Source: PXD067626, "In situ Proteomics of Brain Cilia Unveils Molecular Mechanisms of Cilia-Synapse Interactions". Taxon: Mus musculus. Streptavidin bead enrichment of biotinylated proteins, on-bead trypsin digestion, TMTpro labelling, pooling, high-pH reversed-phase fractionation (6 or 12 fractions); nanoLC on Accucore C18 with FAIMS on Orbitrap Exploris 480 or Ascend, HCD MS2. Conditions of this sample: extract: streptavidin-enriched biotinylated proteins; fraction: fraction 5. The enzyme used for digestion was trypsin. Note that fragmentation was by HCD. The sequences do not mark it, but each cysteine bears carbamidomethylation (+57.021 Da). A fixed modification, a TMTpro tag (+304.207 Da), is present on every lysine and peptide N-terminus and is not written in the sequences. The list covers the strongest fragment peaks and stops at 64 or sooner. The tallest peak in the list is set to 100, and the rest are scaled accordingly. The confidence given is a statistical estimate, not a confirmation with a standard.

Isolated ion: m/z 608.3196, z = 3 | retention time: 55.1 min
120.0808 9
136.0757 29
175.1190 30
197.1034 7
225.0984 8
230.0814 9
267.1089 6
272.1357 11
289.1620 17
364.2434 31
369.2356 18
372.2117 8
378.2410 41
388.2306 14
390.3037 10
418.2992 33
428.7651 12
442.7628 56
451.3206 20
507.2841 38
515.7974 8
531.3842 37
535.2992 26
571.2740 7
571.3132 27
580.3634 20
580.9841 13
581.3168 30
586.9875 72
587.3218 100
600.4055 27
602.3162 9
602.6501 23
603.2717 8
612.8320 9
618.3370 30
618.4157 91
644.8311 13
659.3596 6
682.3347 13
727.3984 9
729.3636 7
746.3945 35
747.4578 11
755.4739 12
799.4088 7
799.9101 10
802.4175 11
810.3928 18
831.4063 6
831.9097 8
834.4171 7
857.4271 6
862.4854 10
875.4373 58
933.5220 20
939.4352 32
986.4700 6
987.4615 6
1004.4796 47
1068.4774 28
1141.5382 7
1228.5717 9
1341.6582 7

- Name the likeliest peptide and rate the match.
  ILSHEEQM[Oxidation]FVNR
Est. probability: 0.99

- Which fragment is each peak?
  - 587.3218: precursor-CH4SO+++ isotope
- 618.4157: b3+
- 586.9875: precursor-CH4SO+++
- 875.4373: y7-CH4SO+
- 442.7628: b5++
- 1004.4796: y8-CH4SO+
- 378.2410: b4++
- 507.2841: b6++
- 531.3842: b2+
- 746.3945: y6-CH4SO+
- 418.2992: b1+
- 939.4352: y7+
- 618.3370: y5-CH4SO+
- 175.1190: y1+
- 1068.4774: y8+
- 571.3132: b7++
- 600.4055: b3-H2O+
- 535.2992: y4+
- 602.6501: precursor-NH3+++
- 810.3928: y6+
- 369.2356: b4-H2O++
- 289.1620: y2+
- 388.2306: y3+
- 644.8311: b8++
- 682.3347: y5+
- 755.4739: b4+
- 272.1357: y2-NH3+
- 390.3037: a1+
- 1228.5717: y10-CH4SO+
- 120.0808: imm. F
- 602.3162: precursor-H2O+++
- 225.0984: internal SH
- 603.2717: y9++
- 197.1034: internal SH-CO
- 571.2740: y9-CH4SO++
- 1341.6582: y11-CH4SO+
- 1141.5382: y9-CH4SO+
- 267.1089: internal HE